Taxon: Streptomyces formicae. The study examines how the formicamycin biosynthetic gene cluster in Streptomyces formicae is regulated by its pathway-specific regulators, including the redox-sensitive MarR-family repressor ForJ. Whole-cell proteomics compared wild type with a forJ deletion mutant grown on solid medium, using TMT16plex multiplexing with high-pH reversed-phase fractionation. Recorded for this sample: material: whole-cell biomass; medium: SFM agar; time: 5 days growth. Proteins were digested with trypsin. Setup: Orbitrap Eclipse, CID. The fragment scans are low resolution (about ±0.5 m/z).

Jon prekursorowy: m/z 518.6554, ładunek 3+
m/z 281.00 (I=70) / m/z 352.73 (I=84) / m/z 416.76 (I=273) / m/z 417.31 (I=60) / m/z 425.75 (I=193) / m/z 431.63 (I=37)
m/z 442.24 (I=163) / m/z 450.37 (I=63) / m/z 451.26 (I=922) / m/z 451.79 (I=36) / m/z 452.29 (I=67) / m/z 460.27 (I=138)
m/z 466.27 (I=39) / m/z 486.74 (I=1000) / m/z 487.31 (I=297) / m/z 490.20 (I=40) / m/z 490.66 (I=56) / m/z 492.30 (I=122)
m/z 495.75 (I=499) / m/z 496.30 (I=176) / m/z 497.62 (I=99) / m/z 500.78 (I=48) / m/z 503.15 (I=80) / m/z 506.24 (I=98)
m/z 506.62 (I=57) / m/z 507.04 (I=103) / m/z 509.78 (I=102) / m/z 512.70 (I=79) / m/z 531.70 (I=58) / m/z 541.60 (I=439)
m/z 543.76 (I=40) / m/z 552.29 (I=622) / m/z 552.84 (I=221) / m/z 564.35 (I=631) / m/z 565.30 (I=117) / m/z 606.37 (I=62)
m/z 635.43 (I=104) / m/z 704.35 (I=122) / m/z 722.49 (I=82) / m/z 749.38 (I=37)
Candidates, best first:
* [+304.2071]-TGALGSGAALK[+304.2071] (90%)
PTMs: a TMTpro tag on the N-terminus and a TMTpro tag on K11 | Elemental formula: C56[13C]14H122N14[15N]4O20 | Theoretical neutral mass: 1552.9434 Da | Error: +0.6 ppm | Share of listed intensity explained: 60% | Cleavages seen: 4 of 10 | From protein: 2-hydroxy-3-oxopropionate reductase (KY5_2475c, A0A291Q7M2) | Residues: 153-163 | Protein's organism: Streptomyces formicae | Neutral mass: 1552.944 Da | Residues the ladder does not order: T1-G5, S6-A8
Labelled peaks:
451.26,y1
564.35,y2
635.43,y3
425.75,y6^2+
704.35,b5
352.73,b5^2+
460.27,b8^2+
495.75,b9^2+
552.29,b10^2+
486.74,b9-H2O^2+
506.24,a3
565.30,y2 13C